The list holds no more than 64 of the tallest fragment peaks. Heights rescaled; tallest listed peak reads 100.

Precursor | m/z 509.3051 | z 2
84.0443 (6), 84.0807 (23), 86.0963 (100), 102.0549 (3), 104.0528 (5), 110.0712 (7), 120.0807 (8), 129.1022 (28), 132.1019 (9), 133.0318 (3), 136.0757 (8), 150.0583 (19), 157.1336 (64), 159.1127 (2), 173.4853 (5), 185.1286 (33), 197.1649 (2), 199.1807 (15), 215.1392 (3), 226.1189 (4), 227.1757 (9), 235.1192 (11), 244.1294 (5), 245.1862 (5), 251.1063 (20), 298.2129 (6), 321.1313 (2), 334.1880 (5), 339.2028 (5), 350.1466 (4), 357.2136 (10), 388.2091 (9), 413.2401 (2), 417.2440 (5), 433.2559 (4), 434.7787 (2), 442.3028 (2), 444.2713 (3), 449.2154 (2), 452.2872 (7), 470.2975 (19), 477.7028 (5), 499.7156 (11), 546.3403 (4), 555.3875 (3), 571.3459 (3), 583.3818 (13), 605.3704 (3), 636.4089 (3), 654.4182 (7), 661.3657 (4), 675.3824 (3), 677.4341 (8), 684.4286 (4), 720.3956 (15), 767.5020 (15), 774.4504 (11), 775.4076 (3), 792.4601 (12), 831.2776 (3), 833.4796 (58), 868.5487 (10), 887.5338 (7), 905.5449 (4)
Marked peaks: 150.0583 y1 | 251.1063 y2 | 605.3704 y5 | 720.3956 y6 | 833.4796 y7 | 417.2440 y7^2 | 185.1286 b2 | 298.2129 b3 | 413.2401 b4 | 654.4182 b6 | 767.5020 b7 | 868.5487 b8 | 434.7787 b8^2 | 636.4089 b6-H2O | 157.1336 a2 | 215.1392 IT internal | 244.1294 DK internal | 357.2136 LDK internal | 470.2975 ILDK internal | 84.0807 imm(K-NH3) | 86.0963 imm(L/I) | 104.0528 imm(M)
Peptide candidates:
#1 AILDKLITM: high
Calculated mass: 1016.5940 Da
Precursor error: +1.6 ppm
Protein's organism: Homo sapiens
Probably co-isolated: ILDPHVVLL/2 at m/z 509.82, with 132.1019 y1 | 227.1757 b2 | 245.1862 y2 | 675.3824 b6 | 677.4341 y6 | 774.4504 b7 | 792.4601 y7 | 887.5338 b8 | 905.5449 y8

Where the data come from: Sampled organism(s): Homo sapiens. The analysis was done without digesting the sample with a protease. MS instrument: Orbitrap Fusion | fragmentation: HCD.